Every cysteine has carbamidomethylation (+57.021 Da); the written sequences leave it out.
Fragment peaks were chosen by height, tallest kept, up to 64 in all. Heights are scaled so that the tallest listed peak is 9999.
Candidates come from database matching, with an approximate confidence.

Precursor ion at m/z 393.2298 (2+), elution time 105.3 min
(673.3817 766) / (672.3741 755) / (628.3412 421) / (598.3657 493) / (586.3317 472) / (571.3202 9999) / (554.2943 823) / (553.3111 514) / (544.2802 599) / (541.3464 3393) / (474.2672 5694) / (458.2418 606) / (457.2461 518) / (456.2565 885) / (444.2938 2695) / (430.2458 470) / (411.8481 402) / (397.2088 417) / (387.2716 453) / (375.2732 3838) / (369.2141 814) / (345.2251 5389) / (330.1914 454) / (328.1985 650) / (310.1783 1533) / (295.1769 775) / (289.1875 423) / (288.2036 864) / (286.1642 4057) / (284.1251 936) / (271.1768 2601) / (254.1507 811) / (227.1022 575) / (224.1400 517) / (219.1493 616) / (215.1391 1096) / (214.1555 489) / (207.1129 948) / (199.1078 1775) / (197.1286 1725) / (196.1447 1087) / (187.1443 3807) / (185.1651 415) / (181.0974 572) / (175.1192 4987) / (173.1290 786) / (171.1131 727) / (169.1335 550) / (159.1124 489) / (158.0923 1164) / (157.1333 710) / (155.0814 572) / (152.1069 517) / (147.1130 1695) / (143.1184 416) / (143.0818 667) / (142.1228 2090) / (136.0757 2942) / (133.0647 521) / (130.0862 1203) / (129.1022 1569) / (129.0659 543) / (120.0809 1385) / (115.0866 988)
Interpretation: ITPEGIR
Assignment confidence: 0.99
Mods: none
Error: +0.9 ppm
From protein: Conserved protein (Rv2327, P71885)
Residues: 105-111
Organism: Mycobacterium tuberculosis
Precursor neutral mass: 784.445 Da
Order not shown by the fragments: none
Ion assignments:
- y1, 175.1192
- y2, 288.2036
- y3, 345.2251
- y4, 474.2672
- y5, 571.3202
- y5²⁺, 286.1642
- y6, 672.3741
- b2, 215.1391
- y1-NH3, 158.0923
- y2-NH3, 271.1768
- y3-NH3, 328.1985
- y4-H2O, 456.2565
- y4-NH3, 457.2461
- y5-H2O, 553.3111
- y5-NH3, 554.2943
- b2-H2O, 197.1286
- a2, 187.1443
- internal-GI-CO, 143.1184
- internal-GI, 171.1131
- internal-TP-H2O, 181.0974
- internal-TP, 199.1078
- internal-PE, 227.1022
- internal-PEG, 284.1251
- internal-PEGI, 397.2088

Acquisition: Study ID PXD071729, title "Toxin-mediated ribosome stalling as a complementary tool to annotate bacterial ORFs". Sample from Mycobacterium tuberculosis H37Rv. Enzymatic digestion was performed using trypsin. Spectra were acquired on Orbitrap Eclipse.